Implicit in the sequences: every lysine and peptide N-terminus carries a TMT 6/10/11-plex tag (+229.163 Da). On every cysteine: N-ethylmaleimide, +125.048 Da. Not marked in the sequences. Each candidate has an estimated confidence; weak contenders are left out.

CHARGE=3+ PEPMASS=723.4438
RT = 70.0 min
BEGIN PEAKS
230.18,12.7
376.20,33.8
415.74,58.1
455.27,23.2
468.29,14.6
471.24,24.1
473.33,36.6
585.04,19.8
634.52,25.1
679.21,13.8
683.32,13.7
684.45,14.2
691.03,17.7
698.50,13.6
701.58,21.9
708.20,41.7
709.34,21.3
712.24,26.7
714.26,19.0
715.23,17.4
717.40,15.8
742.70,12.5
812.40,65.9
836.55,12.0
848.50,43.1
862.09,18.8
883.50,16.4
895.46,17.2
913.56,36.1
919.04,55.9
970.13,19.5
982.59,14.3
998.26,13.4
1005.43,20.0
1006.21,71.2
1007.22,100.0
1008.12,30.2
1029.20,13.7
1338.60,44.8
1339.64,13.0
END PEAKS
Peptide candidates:
1. ICIQAVLQDKPK (99%)
Modified residues: only the fixed ones
Molecular formula: C90[13C]12H173N20[15N]3O25S
Theoretical neutral mass: 2167.3007 Da
Error: +4.1 ppm
Intensity explained: 44%
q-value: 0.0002
From protein: Transmembrane protein 214 (Tmem214, Q8BM55)
Position in protein: 221-232
Precursor neutral mass: 2167.310 Da
Order taken from the database: C2-I3, L7-D9
Assigned peaks: [(376.20, "y1 +K"), (473.33, "y2 +P"), (415.74, "y3^2 +K"), (679.21, "y8^2"), (742.70, "y9^2 +Q"), (913.56, "y11^2 +CI"), (684.45, "b3 +ICI"), (812.40, "b4 +Q"), (883.50, "b5 +A"), (982.59, "b6 +V"), (1338.60, "b9 +LQD"), (848.50, "b10^2 +K"), (455.27, "y2-H2O"), (585.04, "y6-H2O^2"), (634.52, "y7-H2O^2"), (717.40, "prec-H2O^3"), (1339.64, "b9 iso1")]

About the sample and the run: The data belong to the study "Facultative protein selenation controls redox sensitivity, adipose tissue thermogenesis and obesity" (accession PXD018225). The material is from Mus musculus. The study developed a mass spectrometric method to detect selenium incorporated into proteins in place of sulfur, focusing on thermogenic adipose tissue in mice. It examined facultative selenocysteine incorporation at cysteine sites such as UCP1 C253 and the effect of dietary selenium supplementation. The digesting enzyme was trypsin. The fragmentation method was CID, and the measurements were made on LTQ Orbitrap Velos. MS2 resolution: low (0.5 m/z tolerance).